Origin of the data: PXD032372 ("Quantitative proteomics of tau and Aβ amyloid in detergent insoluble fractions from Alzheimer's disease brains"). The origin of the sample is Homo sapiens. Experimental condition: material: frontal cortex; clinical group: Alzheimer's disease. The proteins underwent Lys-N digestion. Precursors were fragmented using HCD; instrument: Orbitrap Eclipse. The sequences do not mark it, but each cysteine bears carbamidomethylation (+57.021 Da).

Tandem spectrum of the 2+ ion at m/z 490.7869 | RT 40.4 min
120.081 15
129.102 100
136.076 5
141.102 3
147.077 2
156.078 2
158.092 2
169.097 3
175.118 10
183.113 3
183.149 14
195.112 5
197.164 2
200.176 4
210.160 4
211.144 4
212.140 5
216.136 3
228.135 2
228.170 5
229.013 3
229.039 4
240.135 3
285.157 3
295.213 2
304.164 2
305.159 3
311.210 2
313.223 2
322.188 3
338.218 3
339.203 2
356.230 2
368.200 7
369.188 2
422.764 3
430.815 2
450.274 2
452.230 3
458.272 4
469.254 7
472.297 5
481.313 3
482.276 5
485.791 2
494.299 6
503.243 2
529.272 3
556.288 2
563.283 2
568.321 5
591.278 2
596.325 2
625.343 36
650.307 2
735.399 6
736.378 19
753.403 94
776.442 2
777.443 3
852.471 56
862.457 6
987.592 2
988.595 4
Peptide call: KVQGVFFR - confident
Elemental formula: C47H73N13O10
Calculated monoisotopic mass: 979.5603 Da
Precursor mass error: -1.1 ppm
Matched intensity: 55%
Bonds covered: 7 of 7
Precursor neutral mass: 979.559 Da
Order taken from the database: none
Fragment matches:
y1	175.118
y2	322.188
y3	469.254
y4	568.321
y5	625.343
y6	753.403
y7	852.471
b2	228.170
b3	356.230
y1-NH3	158.092
y2-NH3	305.159
y3-NH3	452.230
y6-NH3	736.378
b2-H2O	210.160
b2-NH3	211.144
b3-H2O	338.218
b3-NH3	339.203
a2	200.176
parent-NH3++	482.276
internal VQ	228.135
internal VQG	285.157
internal GVF	304.164
Imm-F	120.081